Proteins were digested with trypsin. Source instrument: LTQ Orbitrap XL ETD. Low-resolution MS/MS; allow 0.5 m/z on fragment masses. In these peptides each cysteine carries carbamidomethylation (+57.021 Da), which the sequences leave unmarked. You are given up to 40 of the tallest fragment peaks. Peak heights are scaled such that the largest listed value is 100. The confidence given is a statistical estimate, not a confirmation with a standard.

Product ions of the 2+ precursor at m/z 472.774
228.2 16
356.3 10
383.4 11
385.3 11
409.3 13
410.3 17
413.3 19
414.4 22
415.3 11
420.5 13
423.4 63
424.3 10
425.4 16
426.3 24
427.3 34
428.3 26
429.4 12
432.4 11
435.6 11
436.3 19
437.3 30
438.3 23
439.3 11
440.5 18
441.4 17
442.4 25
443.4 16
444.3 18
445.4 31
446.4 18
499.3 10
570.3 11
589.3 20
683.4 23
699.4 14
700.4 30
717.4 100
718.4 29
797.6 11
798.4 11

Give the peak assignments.
589.3 y(5) | 717.4 y(6) | 423.4 y(7)²⁺ | 228.2 b(2) | 356.3 b(3) | 798.4 b(7) | 699.4 y(6)-H2O | 700.4 y(6)-NH3 | 718.4 y(6) 13C

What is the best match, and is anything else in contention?
VKQELAEK
Chance of being right: 98%
Competing matches: -

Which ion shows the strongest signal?
The ion y(6) accounts for m/z 717.4: the last 6 residues (QELAEK), charge 1+.